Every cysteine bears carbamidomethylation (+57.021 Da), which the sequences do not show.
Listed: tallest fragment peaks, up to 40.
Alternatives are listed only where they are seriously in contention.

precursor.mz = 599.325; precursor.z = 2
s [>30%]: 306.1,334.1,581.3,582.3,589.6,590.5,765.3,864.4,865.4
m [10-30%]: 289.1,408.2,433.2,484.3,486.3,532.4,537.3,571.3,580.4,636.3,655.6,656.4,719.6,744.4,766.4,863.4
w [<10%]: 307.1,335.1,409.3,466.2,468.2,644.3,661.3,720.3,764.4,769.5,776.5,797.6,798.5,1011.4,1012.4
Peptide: WFVEVEGTVK(+4.03), 99%
Mods: a SILAC label on K10
Monoisotopic mass: 1196.6379 Da
Matched intensity: 49%
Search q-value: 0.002
Source protein: Acetyl-CoA carboxylase 1 (ACACA, Q13085)
Position in protein: 2251-2260
Protein's organism: Homo sapiens
Neutral mass: 1196.635 Da
Residues whose order the peaks leave open: G7-K10
Fragment annotation: 306.1 is a2, 334.1 is b2, 408.2 is y4, 433.2 is b3, 537.3 is y5, 590.5 is p-H2O 2+, 636.3 is y6, 661.3 is b5, 765.3 is y7, 766.4 is y7 13C, 864.4 is y8, 865.4 is y8 13C, 1011.4 is y9

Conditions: The sample was prepared from Homo sapiens. The study searches for cellular proteins that bind the interferon-induced antiviral protein MX2 in human 293T cells. Tagged MX2, MX1, the MX2 R11-13A mutant, GFP or GFP fused to the MX2 amino-terminal domain, or empty vector were over-expressed in cells labelled by 3-plex SILAC, affinity purified, pooled and compared by binding protein ratios. Sample conditions: strain: 293T; material: cell lysate; extract: streptavidin affinity purification. Digest: trypsin. The instrument in this experiment was LTQ Orbitrap Velos. Fragment m/z values are accurate only to about 0.5.